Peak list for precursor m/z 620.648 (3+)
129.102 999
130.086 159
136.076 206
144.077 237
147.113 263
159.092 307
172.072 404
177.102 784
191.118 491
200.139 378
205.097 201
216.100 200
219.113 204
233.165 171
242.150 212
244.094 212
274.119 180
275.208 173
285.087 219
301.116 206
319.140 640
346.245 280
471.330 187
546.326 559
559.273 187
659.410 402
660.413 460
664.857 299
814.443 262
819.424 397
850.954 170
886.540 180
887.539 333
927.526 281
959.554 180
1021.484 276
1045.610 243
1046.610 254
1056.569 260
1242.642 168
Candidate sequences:
  GFNEGLWEIDNNPKVK (0.98)
Modifications: none
Calculated mass: 1858.9214 Da
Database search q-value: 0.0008
Protein's organism: Mus musculus
Precursor neutral mass: 1858.922 Da
Fragment annotation: y1-H2O+ at 129.102; y1-NH3+ at 130.086; y1+ at 147.113; immonium W at 159.092; a2+ at 177.102; b2+ at 205.097; internal NEG at 301.116; b3+ at 319.140; y4+ at 471.330; y7+ at 814.443; y14-H2O++ at 819.424; y8+ at 927.526; y9+ at 1056.569; y10+ at 1242.642
Apparently also in the isolation window: NGFIQSLKDDPSQSANLLAEAKK (4+), giving b2+ at 172.072; y2+ at 275.208; y3+ at 346.245; y5+ at 546.326; y6+ at 659.410; y8+ at 886.540

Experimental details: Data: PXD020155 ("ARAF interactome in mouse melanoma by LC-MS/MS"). organism=Mus musculus. Experimental condition: strain: NRAS-mutated mouse melanoma cells; material: cultured melanoma cells; medium: HAM F-12 with 10% fetal bovine serum; extract: anti-ARAF immunoprecipitation, on-bead tryptic digest. The enzyme used for digestion was trypsin. For these measurements the instrument was Q Exactive HF-X and fragmentation was done by HCD.